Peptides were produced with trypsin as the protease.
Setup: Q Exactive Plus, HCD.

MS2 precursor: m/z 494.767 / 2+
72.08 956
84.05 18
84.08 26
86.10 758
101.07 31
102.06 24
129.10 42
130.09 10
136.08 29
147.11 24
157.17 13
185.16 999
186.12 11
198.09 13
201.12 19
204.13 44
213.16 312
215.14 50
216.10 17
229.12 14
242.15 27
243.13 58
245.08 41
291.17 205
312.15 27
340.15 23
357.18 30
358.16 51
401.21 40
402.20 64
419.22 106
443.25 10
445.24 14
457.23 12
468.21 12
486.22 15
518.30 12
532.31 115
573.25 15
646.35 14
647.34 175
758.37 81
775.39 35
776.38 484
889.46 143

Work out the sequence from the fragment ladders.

A precursor at m/z 494.767 with charge 2+ means a neutral mass of 987.519 Da.

The y ladder begins at 19.018 (water plus a proton) and is read from the C-terminus:
y1 147.11: +128.09 = K
y2 204.13: +57.02 = G
y3 291.17: +87.04 = S
y4 419.22: +128.05 = Q
y5 532.31: +113.09 = L/I
y6 647.34: +115.03 = D
y7 776.38: +129.04 = E
y8 889.46: +113.08 = L/I
How far from the last y ion to MH+? 99.07 = V

b ions: N-terminus first, starting mass one proton (1.007):
b2 213.16: +212.15 = a gap that fits L/I + V (order open)
b4 457.23: +244.07 = a gap that fits D + E, or M(+15.99) + P (order open)

The spectrum matches VLEDIQSGK, whose calculated mass is 987.524 Da. The ladders do not distinguish L from I.

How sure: almost certain, 99%
Peak assignments:
immonium V: 72.08
immonium E-H2O: 84.05
immonium K-NH3: 84.08
immonium L/I: 86.10
immonium Q: 101.07
immonium E: 102.06
y1-H2O: 129.10
y1-NH3: 130.09
y1: 147.11
a2: 185.16
y2-H2O: 186.12
int. QS-H2O: 198.09
int. DI-CO: 201.12
y2: 204.13
b2: 213.16
int. LE-CO: 215.14
int. QS: 216.10
int. DI: 229.12
int. IQ: 242.15
int. LE: 243.13
int. ED: 245.08
y3: 291.17
int. LED-H2O: 340.15
int. DIQ: 357.18
int. LED: 358.16
y4-H2O: 401.21
y4-NH3: 402.20
y4: 419.22
y8²⁺: 445.24
b4: 457.23
int. EDIQ: 486.22
y5: 532.31
y6: 647.34
y7-H2O: 758.37
y7: 776.38
y8: 889.46